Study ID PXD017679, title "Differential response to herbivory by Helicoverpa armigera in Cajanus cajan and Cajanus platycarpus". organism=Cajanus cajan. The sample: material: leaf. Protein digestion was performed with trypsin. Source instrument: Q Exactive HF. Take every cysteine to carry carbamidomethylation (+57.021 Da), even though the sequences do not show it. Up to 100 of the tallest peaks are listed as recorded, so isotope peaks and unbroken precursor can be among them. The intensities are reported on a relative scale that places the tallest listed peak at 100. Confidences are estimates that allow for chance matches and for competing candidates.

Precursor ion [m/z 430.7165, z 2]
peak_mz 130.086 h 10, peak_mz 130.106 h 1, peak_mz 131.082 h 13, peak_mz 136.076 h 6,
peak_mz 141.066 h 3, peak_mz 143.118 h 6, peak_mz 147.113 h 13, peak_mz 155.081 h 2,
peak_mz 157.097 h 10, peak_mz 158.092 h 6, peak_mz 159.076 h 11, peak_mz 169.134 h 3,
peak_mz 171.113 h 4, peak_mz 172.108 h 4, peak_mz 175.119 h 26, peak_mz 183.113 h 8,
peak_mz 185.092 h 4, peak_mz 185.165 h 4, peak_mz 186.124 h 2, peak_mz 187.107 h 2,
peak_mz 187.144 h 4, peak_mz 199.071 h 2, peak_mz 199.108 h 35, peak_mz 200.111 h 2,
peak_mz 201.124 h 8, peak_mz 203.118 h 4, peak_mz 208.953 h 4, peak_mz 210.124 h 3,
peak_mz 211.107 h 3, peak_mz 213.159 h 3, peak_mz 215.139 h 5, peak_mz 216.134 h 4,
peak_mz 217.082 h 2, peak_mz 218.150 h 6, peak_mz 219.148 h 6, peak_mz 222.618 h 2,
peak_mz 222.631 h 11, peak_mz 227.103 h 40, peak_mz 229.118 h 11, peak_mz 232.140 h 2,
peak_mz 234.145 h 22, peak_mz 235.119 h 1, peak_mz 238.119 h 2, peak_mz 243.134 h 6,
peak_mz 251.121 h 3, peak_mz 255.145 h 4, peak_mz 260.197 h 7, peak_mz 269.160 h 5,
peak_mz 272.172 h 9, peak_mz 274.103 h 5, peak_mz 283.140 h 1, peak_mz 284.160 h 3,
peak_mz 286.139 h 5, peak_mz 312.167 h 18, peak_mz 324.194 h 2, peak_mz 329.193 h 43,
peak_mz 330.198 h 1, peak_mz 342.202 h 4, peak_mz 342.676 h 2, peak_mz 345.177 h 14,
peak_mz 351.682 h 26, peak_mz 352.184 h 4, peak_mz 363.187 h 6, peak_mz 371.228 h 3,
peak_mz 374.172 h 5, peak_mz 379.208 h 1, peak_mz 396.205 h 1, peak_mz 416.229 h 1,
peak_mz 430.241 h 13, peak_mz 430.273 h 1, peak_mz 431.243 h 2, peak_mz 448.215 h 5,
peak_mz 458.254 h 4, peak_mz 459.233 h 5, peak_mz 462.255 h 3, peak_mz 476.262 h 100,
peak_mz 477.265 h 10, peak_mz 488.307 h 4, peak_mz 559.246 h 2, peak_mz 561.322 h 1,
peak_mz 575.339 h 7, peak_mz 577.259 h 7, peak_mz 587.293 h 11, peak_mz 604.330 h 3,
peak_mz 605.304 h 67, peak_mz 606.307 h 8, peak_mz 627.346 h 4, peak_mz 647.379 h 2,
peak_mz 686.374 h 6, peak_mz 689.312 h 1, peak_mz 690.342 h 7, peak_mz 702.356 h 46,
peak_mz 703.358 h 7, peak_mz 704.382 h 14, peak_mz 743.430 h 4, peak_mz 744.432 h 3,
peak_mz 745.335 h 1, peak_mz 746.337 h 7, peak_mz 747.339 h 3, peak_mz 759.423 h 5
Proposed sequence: GTPEFPGR
Assignment confidence: 99%
Modified residues: none
Theoretical neutral mass: 859.4188 Da
Intensity explained: 58%
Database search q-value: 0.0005
Protein match: glutathione-specific gamma-glutamylcyclotransferase (KK1_010613, A0A151TWM3)
Residues: 329-336
Taxon: Cajanus cajan
Residues the ladder does not order: G1-T2
Identified fragments: 131.082 [a2+]; 141.066 [b2-H2O+]; 155.081 [int. PG]; 158.092 [y1-NH3+]; 159.076 [b2+]; 171.113 [int. TP-CO]; 175.119 [y1+]; 199.108 [int. TP]; 200.111 [int. TP M+1]; 227.103 [int. PE]; 232.140 [y2+]; 238.119 [b3-H2O+]; 312.167 [y3-NH3+]; 329.193 [y3+]; 330.198 [y3+ M+1]; 342.676 [y6-H2O++]; 351.682 [y6++]; 352.184 [y6++ M+1]; 374.172 [int. PEF]; 458.254 [y4-H2O+]; 459.233 [y4-NH3+]; 476.262 [y4+]; 477.265 [y4+ M+1]; 587.293 [y5-H2O+]; 605.304 [y5+]; 606.307 [y5+ M+1]; 702.356 [y6+]; 703.358 [y6+ M+1]